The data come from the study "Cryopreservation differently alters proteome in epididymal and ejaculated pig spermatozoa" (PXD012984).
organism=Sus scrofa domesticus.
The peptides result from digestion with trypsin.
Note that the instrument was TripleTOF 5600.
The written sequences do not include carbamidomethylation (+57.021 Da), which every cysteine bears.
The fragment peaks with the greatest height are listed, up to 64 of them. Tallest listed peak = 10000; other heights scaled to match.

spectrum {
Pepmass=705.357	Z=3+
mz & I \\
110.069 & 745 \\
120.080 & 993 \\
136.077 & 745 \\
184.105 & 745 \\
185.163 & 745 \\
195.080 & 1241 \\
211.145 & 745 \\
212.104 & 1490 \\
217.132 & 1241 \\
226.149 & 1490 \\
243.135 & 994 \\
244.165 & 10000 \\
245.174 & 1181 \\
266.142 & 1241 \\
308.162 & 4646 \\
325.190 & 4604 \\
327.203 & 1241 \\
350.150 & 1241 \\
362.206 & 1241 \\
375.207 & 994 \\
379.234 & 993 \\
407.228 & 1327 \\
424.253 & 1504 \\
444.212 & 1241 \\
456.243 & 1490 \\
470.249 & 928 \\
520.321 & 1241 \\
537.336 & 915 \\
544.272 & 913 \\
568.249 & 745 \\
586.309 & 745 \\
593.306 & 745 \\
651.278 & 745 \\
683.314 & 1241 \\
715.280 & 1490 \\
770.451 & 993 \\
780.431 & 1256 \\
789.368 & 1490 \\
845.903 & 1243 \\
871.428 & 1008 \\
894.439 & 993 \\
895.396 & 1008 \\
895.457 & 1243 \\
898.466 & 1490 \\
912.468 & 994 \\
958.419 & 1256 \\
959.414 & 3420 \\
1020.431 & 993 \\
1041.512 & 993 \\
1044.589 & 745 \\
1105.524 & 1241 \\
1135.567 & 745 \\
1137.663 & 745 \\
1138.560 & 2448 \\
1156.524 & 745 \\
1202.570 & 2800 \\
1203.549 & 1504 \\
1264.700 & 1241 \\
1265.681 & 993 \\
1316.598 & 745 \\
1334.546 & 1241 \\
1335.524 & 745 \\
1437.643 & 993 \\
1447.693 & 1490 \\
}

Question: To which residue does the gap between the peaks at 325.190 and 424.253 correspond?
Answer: Observed difference: 99.063. Matching residue: valine (V). Residue mass: 99.068.

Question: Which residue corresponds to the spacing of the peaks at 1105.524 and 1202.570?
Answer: The gap amounts to 97.046; the matching residue is proline (P) at residue mass 97.053.

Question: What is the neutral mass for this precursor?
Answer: 2113.049 Da, found by subtracting 1.00728 from the m/z and multiplying the difference by 3.

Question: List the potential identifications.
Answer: NPIVLNFNPFM[Oxidation]AFHPDPK 99%

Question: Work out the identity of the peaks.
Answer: H immonium at 110.069 | F immonium at 120.080 | a2 at 184.105 | b2-NH3 at 195.080 | int PI at 211.145 | b2 at 212.104 | y2 at 244.165 | b3-NH3 at 308.162 | b3 at 325.190 | int VLN at 327.203 | b4-NH3 at 407.228 | b4 at 424.253 | y4 at 456.243 | b5-NH3 at 520.321 | b5 at 537.336 | y5 at 593.306 | b7-H2O at 780.431 | y13²⁺ at 789.368 | y14²⁺ at 845.903 | y15²⁺ at 895.457 | y9-CH4SO at 1041.512 | y9 at 1105.524 | y10 at 1202.570 | y11 at 1316.598